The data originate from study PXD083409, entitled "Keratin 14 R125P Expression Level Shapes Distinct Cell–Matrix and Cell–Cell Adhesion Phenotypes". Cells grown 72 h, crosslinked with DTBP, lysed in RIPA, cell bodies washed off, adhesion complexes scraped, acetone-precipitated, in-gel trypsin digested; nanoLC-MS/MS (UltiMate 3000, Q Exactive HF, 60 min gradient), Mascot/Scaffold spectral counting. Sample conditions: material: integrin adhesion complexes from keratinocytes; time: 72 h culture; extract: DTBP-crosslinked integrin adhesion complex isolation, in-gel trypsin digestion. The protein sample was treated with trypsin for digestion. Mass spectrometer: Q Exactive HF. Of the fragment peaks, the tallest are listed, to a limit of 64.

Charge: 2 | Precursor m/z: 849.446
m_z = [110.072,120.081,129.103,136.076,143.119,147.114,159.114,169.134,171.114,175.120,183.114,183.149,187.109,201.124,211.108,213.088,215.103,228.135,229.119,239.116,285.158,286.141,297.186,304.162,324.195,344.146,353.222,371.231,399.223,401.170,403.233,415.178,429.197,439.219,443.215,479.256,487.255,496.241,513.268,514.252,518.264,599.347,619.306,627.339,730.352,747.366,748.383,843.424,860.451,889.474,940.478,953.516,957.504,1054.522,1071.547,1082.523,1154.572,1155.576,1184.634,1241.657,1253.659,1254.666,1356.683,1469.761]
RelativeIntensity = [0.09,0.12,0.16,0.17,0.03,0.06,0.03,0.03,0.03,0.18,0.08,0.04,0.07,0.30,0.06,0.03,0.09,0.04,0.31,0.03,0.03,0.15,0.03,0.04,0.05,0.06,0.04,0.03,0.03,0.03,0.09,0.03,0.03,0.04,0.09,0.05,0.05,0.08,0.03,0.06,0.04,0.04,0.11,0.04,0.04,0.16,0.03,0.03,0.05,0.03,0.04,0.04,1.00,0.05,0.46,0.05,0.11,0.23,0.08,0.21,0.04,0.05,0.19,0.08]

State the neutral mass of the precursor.
That works out to 1696.877 Da: (m/z − 1.00728) × 2.

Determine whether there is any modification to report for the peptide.
The answer is no.

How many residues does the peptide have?
It contains 15 residues.

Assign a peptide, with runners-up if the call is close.
  EVLDGLNPIQTDVER, probability 0.99

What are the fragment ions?
* 143.119 = internal GL-CO
* 171.114 = internal GL
* 175.120 = y1
* 187.109 = internal DV-CO
* 201.124 = a2
* 211.108 = b2-H2O
* 215.103 = internal DV
* 228.135 = internal LN
* 229.119 = b2
* 285.158 = internal GLN
* 286.141 = internal LDG
* 304.162 = y2
* 324.195 = b3-H2O
* 344.146 = internal DVE
* 399.223 = internal LDGL
* 403.233 = y3
* 439.219 = b4-H2O
* 479.256 = y8 2+
* 496.241 = b5-H2O
* 514.252 = b5
* 518.264 = y4
* 599.347 = a6
* 619.306 = y5
* 627.339 = b6
* 747.366 = y6
* 843.424 = y7-NH3
* 860.451 = y7
* 940.478 = y8-NH3
* 957.504 = y8
* 1054.522 = y9-NH3
* 1071.547 = y9
* 1184.634 = y10
* 1241.657 = y11
* 1356.683 = y12
* 1469.761 = y13